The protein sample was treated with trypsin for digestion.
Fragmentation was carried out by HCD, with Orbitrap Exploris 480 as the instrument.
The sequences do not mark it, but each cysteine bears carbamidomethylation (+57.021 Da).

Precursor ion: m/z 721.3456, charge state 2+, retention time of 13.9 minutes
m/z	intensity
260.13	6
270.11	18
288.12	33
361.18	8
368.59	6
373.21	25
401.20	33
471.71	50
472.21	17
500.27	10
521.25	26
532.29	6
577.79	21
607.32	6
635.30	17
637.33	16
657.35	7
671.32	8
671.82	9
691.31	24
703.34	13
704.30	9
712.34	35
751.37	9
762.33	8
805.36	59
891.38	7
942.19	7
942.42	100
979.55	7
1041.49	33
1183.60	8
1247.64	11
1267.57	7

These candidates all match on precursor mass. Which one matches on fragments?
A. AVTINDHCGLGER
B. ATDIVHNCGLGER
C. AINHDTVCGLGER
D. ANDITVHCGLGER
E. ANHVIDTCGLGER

Answer: B
In terms of matched b and y ions, the counts are 5 for A, 15 for B, 4 for C, 4 for D and 4 for E.

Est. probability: 0.99
Peak identities:
mz,ion
942.42,y8
805.36,y7
471.71,y8++
712.34,precursor-H2O++
1041.49,y9
288.12,b3
401.20,b4
521.25,y9++
373.21,a4
691.31,y6
577.79,y10++
270.11,b3-H2O
635.30,y11++
637.33,b6
500.27,b5
751.37,b7
361.18,y3
1267.57,b12
260.13,a3